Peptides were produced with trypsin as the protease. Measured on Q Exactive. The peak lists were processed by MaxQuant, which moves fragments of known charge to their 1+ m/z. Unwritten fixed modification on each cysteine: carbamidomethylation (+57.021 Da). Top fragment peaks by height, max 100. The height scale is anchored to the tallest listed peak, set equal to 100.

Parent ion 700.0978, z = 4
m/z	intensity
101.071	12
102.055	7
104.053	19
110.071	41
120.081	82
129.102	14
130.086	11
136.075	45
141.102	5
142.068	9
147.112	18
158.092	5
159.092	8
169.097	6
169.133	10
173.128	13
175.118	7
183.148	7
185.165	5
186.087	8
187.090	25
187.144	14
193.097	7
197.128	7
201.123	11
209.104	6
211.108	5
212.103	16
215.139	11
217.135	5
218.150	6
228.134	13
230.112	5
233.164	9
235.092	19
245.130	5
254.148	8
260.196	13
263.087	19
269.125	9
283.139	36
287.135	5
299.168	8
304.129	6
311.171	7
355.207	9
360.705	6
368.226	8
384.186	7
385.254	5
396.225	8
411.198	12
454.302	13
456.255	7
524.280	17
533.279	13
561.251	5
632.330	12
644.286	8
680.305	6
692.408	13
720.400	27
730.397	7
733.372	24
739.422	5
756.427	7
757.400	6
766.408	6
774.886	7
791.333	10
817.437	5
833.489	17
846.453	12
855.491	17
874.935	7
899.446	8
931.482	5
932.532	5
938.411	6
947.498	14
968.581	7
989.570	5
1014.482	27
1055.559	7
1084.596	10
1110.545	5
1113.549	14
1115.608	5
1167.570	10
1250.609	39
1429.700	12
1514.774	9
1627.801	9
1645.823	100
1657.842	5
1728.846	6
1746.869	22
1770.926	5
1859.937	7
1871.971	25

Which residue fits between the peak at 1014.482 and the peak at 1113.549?
The residue mass of valine (V) is 99.068, which matches the gap of 99.067.

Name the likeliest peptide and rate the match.
* MMLNATEFLTPNAIHVDTVNETHAK [almost certain]

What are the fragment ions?
imm. E at 102.055, imm. M at 104.053, imm. H at 110.071, imm. F at 120.081, y(1)-H2O at 129.102, y(1)-NH3 at 130.086, y(1) at 147.112, int. NA-CO at 158.092, int. NA at 186.087, int. LT-CO at 187.144, int. LT-H2O at 197.128, y(2)-NH3 at 201.123, int. HA at 209.104, int. PN at 212.103, int. LT at 215.139, int. ML-CO at 217.135, y(2) at 218.150, int. LN at 228.134, a(2) at 235.092, int. ML at 245.130, b(2) at 263.087, int. NAT-H2O at 269.125, int. PNA at 283.139, int. NAT at 287.135, int. LNA at 299.168, y(3) at 355.207, int. TPNA at 384.186, int. PNAI at 396.225, y(4) at 456.255, int. PNAIH at 533.279, b(5) at 561.251, b(6)-H2O at 644.286, y(14)++ at 774.886, b(7) at 791.333, y(8) at 899.446, b(8) at 938.411, y(9) at 1014.482, y(20)-NH3++ at 1110.545, y(10) at 1113.549, y(11) at 1250.609, y(15)-H2O at 1627.801, y(15) at 1645.823, y(16)-H2O at 1728.846, y(16) at 1746.869

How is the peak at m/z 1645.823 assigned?
The peak at m/z 1645.823 comes from y(15), that is, the last 15 residues (PNAIHVDTVNETHAK), charge 1+.

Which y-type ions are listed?
y1, y2, y3, y4, y8, y9, y10, y11, y14, y15 and y16.

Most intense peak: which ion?
Identity of m/z 1645.823: y(15) - the last 15 residues (PNAIHVDTVNETHAK), charge 1+.